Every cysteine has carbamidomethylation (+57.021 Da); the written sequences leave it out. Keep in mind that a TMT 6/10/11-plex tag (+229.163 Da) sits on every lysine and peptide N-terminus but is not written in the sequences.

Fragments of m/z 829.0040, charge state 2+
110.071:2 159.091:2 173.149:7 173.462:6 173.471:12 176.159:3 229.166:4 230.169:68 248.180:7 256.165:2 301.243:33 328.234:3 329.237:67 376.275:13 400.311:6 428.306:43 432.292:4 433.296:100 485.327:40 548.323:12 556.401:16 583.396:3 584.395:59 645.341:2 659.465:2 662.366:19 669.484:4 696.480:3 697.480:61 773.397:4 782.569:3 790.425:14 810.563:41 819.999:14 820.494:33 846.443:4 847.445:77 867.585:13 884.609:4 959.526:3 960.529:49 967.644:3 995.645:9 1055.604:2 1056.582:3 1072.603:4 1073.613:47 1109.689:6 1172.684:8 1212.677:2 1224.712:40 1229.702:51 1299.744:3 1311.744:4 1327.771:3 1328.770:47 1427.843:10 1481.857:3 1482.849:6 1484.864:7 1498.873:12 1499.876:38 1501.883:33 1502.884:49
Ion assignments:
- 376.275: y1
- 433.296: y2
- 548.323: y3
- 662.366: y4
- 790.425: y5
- 847.445: y6
- 960.529: y7
- 1073.613: y8
- 1172.684: y9
- 1229.702: y10
- 1328.770: y11
- 329.237: b1
- 428.306: b2
- 485.327: b3
- 584.395: b4
- 697.480: b5
- 810.563: b6
- 867.585: b7
- 995.645: b8
- 1109.689: b9
- 1224.712: b10
- 645.341: y4-17
- 773.397: y5-17
- 1055.604: y8-18
- 1056.582: y8-17
- 1212.677: y10-17
- 1311.744: y11-17
- 301.243: a1
- 400.311: a2
- 556.401: a4
- 669.484: a5
- 782.569: a6
- 967.644: a8
- 819.999: prec-18^2
- 820.494: prec-17^2
- 256.165: internal-VGV
- 230.169: intact tag
Peptide matches: {"VVGVLLGQNDGK": "99%"}
Chemical formula: C68[13C]8H131N17[15N]2O21
Calculated monoisotopic mass: 1655.9976 Da
Precursor mass error: -2.5 ppm
Share of listed intensity explained: 81%
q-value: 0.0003
From protein: 26S proteasome regulatory subunit-like protein (CTHT_0005020, G0RY12)
Protein positions: 44-55
Measured neutral mass: 1655.993 Da
Residues the ladder does not order: none

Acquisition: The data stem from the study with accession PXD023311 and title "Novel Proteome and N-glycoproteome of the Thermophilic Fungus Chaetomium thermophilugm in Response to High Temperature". Sample from Thermochaetoides thermophila. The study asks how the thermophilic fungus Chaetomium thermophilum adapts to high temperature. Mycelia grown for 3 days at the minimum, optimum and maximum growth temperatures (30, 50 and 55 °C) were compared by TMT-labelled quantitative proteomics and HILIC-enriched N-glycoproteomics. Experimental condition: strain: CGMCC 3.17990; material: mycelium; medium: CCM medium; time: 3 days growth; temperature: 30, 50 and 55 °C mixed in one TMT set; fraction: 18. Enzymatic digestion was performed using trypsin. Acquisition: HCD on Q Exactive Plus.